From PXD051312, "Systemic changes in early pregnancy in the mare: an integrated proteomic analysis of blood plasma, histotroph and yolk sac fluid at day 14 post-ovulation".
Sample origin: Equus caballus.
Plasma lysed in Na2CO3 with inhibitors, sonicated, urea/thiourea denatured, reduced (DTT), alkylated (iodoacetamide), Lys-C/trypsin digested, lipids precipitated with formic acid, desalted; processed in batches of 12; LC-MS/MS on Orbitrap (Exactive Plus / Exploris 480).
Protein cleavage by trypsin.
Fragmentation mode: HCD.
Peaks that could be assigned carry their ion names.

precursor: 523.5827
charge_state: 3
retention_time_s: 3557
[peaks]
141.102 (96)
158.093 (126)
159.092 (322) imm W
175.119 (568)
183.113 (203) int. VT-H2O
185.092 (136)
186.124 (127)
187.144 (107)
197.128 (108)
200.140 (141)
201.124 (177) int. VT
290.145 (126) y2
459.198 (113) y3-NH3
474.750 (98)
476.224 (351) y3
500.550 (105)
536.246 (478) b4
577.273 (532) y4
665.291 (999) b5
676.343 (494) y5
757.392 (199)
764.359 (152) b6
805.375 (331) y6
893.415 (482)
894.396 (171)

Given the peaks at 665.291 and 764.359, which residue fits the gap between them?
Gap 99.068: valine (V), residue mass 99.068.

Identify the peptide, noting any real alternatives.
1. YRTDEVEVTWRD (confident, 99%)

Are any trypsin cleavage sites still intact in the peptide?
2 in total, after R2 and R11.

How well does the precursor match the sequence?
m/z (calc) = 523.5828; error = -0.3 ppm.

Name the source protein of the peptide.
N(6)-L-threonylcarbamoyladenine synthase (OSGEP, A0A9L0SPP9), residues 297 to 308.

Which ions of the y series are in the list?
y2, y3, y4, y5 and y6.